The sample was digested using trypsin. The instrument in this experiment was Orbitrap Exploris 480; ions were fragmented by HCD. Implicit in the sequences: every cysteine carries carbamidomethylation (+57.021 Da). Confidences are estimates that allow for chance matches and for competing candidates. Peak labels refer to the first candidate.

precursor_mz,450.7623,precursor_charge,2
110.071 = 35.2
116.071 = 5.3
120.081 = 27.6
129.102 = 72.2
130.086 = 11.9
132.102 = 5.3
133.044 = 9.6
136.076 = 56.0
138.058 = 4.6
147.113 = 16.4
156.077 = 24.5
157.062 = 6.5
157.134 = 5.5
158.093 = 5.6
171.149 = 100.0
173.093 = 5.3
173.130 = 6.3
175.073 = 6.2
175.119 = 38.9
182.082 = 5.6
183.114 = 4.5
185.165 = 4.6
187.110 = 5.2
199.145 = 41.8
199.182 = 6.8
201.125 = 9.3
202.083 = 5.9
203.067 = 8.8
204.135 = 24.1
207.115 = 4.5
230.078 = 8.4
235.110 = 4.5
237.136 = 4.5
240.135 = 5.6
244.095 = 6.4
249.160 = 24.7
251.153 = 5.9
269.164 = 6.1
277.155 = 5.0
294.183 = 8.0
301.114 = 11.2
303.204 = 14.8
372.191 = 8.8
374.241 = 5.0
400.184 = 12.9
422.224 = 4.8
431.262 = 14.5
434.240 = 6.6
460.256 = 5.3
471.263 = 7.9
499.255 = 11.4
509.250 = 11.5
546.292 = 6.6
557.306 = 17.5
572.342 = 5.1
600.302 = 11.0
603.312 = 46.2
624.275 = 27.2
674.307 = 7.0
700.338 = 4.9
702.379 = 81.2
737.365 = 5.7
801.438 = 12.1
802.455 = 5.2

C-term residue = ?
Lysine, symbol K.

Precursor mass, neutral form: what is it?
Result 899.510 Da; calc: (m/z − 1.00728) × 2.

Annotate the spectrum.
y1 +K = 147.113, y2 +G = 204.135, y3 +V = 303.204, y4 +A = 374.241, y5 +G = 431.262, y6 +D = 546.292, y7 +G = 603.312, y8 +V = 702.379, b2 +VV = 199.145, y1-H2O = 129.102, y1-NH3 = 130.086, y2-NH3 = 187.110, a2 = 171.149, internal GDG = 230.078, internal DGA = 244.095, internal GDGA = 301.114

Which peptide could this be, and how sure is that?
VVVGDGAVGK
Match probability: 99%
Lower-ranked matches: nothing close

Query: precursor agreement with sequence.
theoretical_mz=450.7611; error=+2.7 ppm.